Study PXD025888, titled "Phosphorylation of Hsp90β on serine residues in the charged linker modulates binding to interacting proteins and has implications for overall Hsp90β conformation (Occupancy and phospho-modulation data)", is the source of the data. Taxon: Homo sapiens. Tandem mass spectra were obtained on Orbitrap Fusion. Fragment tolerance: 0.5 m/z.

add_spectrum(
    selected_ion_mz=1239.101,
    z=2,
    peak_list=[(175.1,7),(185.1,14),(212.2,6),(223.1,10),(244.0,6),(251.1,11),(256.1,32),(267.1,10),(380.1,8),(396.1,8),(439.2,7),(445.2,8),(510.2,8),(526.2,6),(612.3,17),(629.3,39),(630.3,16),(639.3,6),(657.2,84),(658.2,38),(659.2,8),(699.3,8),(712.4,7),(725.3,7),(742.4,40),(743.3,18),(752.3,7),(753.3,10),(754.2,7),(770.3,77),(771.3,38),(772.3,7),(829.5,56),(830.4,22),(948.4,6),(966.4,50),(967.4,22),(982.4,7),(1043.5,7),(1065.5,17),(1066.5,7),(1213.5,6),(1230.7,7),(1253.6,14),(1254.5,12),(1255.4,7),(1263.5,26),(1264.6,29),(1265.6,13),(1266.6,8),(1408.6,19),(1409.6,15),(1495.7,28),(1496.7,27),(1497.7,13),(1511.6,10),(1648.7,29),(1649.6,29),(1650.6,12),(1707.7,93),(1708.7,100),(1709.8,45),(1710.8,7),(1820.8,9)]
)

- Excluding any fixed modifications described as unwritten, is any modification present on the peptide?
  Yes, report a heavy SILAC label on R23.

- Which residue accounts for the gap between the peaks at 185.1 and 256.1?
  The step is 71.0; alanine (A) has residue mass 71.0 and matches it.

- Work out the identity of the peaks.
  1707.7 (y17 or b15), 657.2 (b5), 770.3 (y8 or b6), 966.4 (y10), 742.4 (a6), 629.3 (a5), 658.2 (b5 M+1), 256.1 (y2), 1495.7 (y15), 1496.7 (y15 M+1), 967.4 (y10 M+1), 1408.6 (y14), 1065.5 (y11), 612.3 (y6), 1409.6 (y14 M+1), 185.1 (y1), 753.3 (b6-NH3 or y8-NH3), 1511.6 (b13), 1820.8 (y18), 699.3 (y7), 1066.5 (y11 M+1), 982.4 (b8), 752.3 (b6-H2O), 639.3 (b5-H2O), 948.4 (y10-H2O), 244.0 (b2-H2O)

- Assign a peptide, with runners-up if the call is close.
  FNEEHIPDSPFVVPVASPSGDAR[Label:13C(6)15N(4)]
Assignment confidence: firm

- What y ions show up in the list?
  y1, y2, y6, y7, y10, y11, y14, y15 and y18.

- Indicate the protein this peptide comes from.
  Filamin-A (FLNA, P21333), residues 2311 to 2333.

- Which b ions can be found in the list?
  b5, b8 and b13.

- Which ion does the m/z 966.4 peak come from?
  The peak at m/z 966.4 is assigned to y10, which represents the last 10 residues (PVASPSGDAR), charge 1+.